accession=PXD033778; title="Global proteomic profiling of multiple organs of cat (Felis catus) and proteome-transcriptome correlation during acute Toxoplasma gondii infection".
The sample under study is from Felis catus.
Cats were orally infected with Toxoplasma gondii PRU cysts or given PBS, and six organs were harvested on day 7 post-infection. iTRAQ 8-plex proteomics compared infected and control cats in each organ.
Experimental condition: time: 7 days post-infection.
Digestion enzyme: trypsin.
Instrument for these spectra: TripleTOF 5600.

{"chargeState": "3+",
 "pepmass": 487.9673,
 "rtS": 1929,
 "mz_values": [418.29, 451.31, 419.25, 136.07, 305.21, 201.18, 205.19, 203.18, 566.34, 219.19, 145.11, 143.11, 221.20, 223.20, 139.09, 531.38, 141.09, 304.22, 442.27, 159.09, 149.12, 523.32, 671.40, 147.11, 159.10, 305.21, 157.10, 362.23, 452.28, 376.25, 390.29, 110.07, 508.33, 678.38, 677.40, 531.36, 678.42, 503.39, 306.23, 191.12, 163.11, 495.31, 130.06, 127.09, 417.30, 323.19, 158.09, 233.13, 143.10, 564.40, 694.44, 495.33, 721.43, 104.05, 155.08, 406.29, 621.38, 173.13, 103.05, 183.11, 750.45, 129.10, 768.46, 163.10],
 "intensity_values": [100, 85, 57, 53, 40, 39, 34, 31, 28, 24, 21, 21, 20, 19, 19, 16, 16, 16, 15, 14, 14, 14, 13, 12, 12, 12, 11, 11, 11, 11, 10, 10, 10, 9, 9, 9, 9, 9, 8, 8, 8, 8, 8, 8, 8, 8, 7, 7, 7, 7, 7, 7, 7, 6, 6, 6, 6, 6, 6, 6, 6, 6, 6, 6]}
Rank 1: [iTRAQ8plex]-LLYPGYK[iTRAQ8plex], probable
Mods: an iTRAQ 8-plex tag on the N-terminus and an iTRAQ 8-plex tag on K7
Chemical formula: C57[13C]14H112N14[15N]2O16
Calculated monoisotopic mass: 1460.8853 Da
Matched intensity: 32%
Bonds covered: 5 of 6
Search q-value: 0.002
From protein: RAB3 GTPase activating non-catalytic protein subunit 2 (RAB3GAP2, A0ABI7W399)
Location: 497-503
Protein's organism: Felis catus
Precursor neutral mass: 1460.880 Da
What each peak is: 136.07: imm. Y; 305.21: intact tag; 390.29: a1; 418.29: b1; 451.31: y1; 503.39: a2; 531.38: b2; 671.40: y3; 694.44: b3; 768.46: y4